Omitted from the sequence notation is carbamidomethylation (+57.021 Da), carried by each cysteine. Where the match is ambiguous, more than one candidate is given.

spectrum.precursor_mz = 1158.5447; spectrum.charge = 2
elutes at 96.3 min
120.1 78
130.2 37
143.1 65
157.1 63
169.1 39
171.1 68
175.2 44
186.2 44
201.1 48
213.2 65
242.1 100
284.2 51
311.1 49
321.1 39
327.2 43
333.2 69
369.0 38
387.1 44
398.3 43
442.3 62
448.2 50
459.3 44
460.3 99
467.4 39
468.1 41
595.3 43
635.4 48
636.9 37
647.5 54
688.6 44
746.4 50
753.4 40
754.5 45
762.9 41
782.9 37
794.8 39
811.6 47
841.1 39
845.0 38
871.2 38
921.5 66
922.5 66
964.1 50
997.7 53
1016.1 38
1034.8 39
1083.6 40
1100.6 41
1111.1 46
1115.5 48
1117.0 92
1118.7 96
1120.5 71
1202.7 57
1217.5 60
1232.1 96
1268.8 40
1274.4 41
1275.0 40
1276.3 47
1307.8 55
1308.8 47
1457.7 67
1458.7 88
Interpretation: FLGGSGQVIGGMICDAGTFDWK, 90%
Chemical formula: C103H154N26O31S2
Precursor error: +1.5 ppm
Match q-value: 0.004
Order not shown by the fragments: F1-Q7, G10-I13, C14-A16, G17-T18, W21-K22
Fragment ions:
333.2  y(2)
1457.7  y(13)
1217.5  b(13)
647.5  b(7)
746.4  b(8)
448.2  y(3)
595.3  y(4)
753.4  y(6)

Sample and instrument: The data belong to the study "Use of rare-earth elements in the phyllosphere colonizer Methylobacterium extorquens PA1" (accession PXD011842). The sample was taken from Methylorubrum extorquens PA1. Sample conditions: strain: PA1; material: bacterial cells. Digestion: trypsin. Acquired on Orbitrap Fusion with HCD. Fragment masses are of low resolution, good to about 0.5 m/z.